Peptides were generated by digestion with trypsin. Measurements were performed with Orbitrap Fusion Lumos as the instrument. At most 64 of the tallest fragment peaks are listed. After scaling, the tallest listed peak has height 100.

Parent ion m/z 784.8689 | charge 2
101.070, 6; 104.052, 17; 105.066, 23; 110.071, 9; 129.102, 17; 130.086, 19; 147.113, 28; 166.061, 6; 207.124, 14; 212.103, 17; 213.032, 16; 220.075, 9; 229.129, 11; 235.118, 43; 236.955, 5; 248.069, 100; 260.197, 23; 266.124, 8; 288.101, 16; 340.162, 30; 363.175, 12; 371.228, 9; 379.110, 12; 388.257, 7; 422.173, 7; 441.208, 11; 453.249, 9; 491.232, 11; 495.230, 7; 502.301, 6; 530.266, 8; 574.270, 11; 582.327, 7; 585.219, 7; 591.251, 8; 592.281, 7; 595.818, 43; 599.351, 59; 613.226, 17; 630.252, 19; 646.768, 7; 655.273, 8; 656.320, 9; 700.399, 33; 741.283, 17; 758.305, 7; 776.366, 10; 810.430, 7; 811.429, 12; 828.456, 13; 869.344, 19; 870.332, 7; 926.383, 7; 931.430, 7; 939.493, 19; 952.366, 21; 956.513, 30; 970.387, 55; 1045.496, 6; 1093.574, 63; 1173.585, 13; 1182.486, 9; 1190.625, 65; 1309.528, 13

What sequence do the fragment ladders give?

Precursor m/z = 784.8689, charge = 2+, neutral mass = 1567.723 Da.

Here is the y series, read from the C-terminus and starting from water plus a proton (19.018):
y1 147.113: +128.095 = K
y2 260.197: +113.084 = L/I
y3 388.257: +128.060 = Q
y4 502.301: +114.044 = N
y5 599.351: +97.050 = P
y6 700.399: +101.048 = T
y7 828.456: +128.057 = Q
y8 956.513: +128.057 = Q
y9 1093.574: +137.061 = H
y10 1190.625: +97.051 = P
MH+ minus the last y ion: 378.11 = an open gap

Series: b; read from: N-terminus; start: a proton (1.007):
b2 248.069: +247.062 = a gap that could be C(+57.02) + S
b3 379.110: +131.041 = M
b5 613.226: +234.116 = a gap that could be A + Y, or F + S, or H + P
b6 741.283: +128.057 = Q
b7 869.344: +128.061 = Q
b8 970.387: +101.043 = T
b? 1309.528: +339.141 = an open gap
Mass difference, last b ion to MH+ minus H2O: 241.19 = a gap that could be K + L/I

What the steps support is [247.062 Da]MPHQQTPNQLK; they leave the rest open. Mass does not tell L from I, so L stands for either.

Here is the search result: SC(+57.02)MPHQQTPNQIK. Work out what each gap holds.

SC(+57.02) accounts for the 247.062 gap (calc. 247.063).
Peptide mass: 1567.724 Da (calculated).

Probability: 0.99
Explained peaks: 248.069 -> b2, 1190.625 -> y10, 1093.574 -> y9, 599.351 -> y5, 970.387 -> b8, 235.118 -> int. PH, 595.818 -> y10++, 700.399 -> y6, 340.162 -> int. PNQ, 956.513 -> y8, 147.113 -> y1, 260.197 -> y2, 952.366 -> b8-H2O, 939.493 -> y8-NH3, 869.344 -> b7, 130.086 -> y1-NH3, 104.052 -> immonium M, 212.103 -> int. PN, 613.226 -> b5, 129.102 -> y1-H2O, 741.283 -> b6, 207.124 -> int. PH-CO, 828.456 -> y7, 1309.528 -> b11, 379.110 -> b3, 811.429 -> y7-NH3, 363.175 -> int. PHQ, 441.208 -> int. QTPN, 491.232 -> int. PHQQ, 220.075 -> a2, 371.228 -> y3-NH3, 453.249 -> int. PNQI, 110.071 -> immonium H, 266.124 -> int. HQ, 591.251 -> b10++, 655.273 -> b11++, 646.768 -> b11-NH3++, 388.257 -> y3, 582.327 -> y5-NH3, 592.281 -> int. PHQQT, 495.230 -> int. HQQT, 502.301 -> y4, 101.070 -> immonium Q